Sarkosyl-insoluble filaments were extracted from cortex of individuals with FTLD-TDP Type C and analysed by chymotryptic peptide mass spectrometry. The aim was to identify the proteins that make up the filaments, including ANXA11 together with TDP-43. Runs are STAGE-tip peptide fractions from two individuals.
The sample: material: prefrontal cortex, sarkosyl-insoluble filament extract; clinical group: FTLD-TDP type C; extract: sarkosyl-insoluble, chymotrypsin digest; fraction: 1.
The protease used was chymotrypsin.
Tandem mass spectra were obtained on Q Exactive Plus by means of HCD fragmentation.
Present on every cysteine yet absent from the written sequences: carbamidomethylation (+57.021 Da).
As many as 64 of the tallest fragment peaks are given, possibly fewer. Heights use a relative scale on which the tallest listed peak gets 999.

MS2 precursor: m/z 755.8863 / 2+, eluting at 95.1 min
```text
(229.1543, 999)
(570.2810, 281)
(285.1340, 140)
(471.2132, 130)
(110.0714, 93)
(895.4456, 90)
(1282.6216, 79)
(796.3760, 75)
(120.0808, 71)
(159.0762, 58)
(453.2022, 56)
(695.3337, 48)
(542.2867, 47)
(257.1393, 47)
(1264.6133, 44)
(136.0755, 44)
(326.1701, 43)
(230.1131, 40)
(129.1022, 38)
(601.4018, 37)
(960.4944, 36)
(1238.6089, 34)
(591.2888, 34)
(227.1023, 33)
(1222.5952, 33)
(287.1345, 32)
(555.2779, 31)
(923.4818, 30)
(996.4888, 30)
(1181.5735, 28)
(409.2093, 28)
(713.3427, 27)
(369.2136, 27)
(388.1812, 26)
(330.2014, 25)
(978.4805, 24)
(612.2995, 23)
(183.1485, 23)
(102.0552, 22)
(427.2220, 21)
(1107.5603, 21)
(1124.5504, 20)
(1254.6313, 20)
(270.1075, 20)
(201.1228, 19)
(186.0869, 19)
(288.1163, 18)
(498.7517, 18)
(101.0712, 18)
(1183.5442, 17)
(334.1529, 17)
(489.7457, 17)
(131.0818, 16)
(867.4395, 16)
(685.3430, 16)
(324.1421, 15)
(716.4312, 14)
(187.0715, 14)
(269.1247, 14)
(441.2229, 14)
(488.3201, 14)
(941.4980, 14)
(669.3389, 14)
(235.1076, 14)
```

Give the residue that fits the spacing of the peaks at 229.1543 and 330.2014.
The peaks are 101.0471 apart, matching threonine (T) with residue mass 101.0477.

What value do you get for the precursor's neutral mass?
1509.758 Da. Working: subtract the proton mass 1.00728 from the m/z, then multiply by 2.

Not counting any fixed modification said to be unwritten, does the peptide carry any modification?
No, there is none to report.

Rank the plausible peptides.
HFWVPEVTQGTPL [99%]

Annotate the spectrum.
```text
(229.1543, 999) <y2>
(570.2810, 281) <b4>
(285.1340, 140) <b2>
(471.2132, 130) <b3>
(110.0714, 93) <imm H>
(895.4456, 90) <b7>
(1282.6216, 79) <b11>
(796.3760, 75) <b6>
(120.0808, 71) <imm F>
(159.0762, 58) <internal GT>
(453.2022, 56) <b3-H2O>
(695.3337, 48) <unknown>
(542.2867, 47) <a4>
(257.1393, 47) <a2>
(1264.6133, 44) <b11-H2O>
(136.0755, 44) <unknown>
(326.1701, 43) <internal VPE>
(230.1131, 40) <internal TQ>
(129.1022, 38) <unknown>
(601.4018, 37) <unknown>
(960.4944, 36) <unknown>
(1238.6089, 34) <unknown>
(591.2888, 34) <b10 2+>
(227.1023, 33) <internal PE>
(1222.5952, 33) <unknown>
(287.1345, 32) <internal TQG>
(555.2779, 31) <internal PEVTQ>
(923.4818, 30) <y9-H2O>
(996.4888, 30) <b8>
(1181.5735, 28) <b10>
(409.2093, 28) <unknown>
(713.3427, 27) <unknown>
(369.2136, 27) <y4-H2O>
(388.1812, 26) <internal TQGT>
(330.2014, 25) <y3>
(978.4805, 24) <b8-H2O>
(612.2995, 23) <internal PEVTQG>
(183.1485, 23) <unknown>
(102.0552, 22) <imm E>
(427.2220, 21) <unknown>
(1107.5603, 21) <unknown>
(1124.5504, 20) <b9>
(1254.6313, 20) <a11>
(270.1075, 20) <unknown>
(201.1228, 19) <internal VT>
(186.0869, 19) <internal QG>
(288.1163, 18) <unknown>
(498.7517, 18) <b8 2+>
(101.0712, 18) <imm Q>
(1183.5442, 17) <unknown>
(334.1529, 17) <internal FW>
(489.7457, 17) <b8-H2O 2+>
(131.0818, 16) <internal GT-CO>
(867.4395, 16) <unknown>
(685.3430, 16) <unknown>
(324.1421, 15) <unknown>
(716.4312, 14) <unknown>
(187.0715, 14) <unknown>
(269.1247, 14) <internal TQG-H2O>
(441.2229, 14) <unknown>
(488.3201, 14) <unknown>
(941.4980, 14) <y9>
(669.3389, 14) <unknown>
(235.1076, 14) <unknown>
```